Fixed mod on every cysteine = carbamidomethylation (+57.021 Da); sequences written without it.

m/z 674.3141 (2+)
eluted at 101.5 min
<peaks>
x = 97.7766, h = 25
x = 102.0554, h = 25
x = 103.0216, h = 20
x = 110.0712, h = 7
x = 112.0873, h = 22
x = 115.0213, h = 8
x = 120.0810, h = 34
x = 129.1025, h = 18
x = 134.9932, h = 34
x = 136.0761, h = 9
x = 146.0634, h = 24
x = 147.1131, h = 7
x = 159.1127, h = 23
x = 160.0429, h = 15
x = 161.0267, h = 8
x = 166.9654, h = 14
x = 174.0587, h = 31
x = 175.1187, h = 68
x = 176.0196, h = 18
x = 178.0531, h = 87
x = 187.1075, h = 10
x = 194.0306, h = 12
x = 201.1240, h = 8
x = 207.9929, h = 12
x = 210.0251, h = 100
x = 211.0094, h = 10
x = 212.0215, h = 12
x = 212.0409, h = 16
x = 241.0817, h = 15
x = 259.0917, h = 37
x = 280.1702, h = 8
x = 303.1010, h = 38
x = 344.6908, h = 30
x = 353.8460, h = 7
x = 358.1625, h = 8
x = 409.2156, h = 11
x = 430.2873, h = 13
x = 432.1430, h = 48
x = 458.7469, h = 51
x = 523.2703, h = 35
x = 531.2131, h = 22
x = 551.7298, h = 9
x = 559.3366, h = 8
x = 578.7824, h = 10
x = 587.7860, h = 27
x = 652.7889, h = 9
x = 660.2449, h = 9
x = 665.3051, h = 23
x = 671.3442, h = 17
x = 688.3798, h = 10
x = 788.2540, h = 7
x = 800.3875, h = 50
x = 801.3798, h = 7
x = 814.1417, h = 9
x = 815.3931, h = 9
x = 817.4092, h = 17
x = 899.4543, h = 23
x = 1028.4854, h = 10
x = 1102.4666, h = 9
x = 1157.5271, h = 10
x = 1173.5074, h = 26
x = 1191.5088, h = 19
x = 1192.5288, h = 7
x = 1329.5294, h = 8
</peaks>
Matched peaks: y1 at 175.12, y3 at 430.29, y4 at 559.34, y5 at 688.38, y5(2+) at 344.69, y6 at 817.41, y6(2+) at 409.22, y7(2+) at 458.75, y8(2+) at 523.27, y9(2+) at 587.79, b1 at 174.06, b2 at 303.10, b3 at 432.14, b4 at 531.21, b5 at 660.24, b9 at 1173.51, y5-NH3 at 671.34, y6-NH3 at 800.39, y7-NH3 at 899.45, y8-NH3 at 1028.49, y9-NH3 at 1157.53, y9-H2O(2+) at 578.78, a1 at 146.06, parent-H2O(2+) at 665.31, EE-H2O internal at 241.08, EE internal at 259.09, EEV internal at 358.16, immonium E at 102.06, immonium R-NH3 at 112.09
Rank 1: [+42.0106]-MEEVEEEVRR, almost certain
Mods: acetylation on the N-terminus
Formula: C54H90N16O22S
Theoretical neutral mass: 1346.6136 Da
Share of listed intensity explained: 54%
Cleavages seen: 8 of 9
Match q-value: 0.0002
Observed mass: 1346.614 Da

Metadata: The sample derives from Arabidopsis thaliana. Sample details: material: flowers, immunoprecipitated. Proteins were cut into peptides with trypsin. Acquisition instrument: Q Exactive.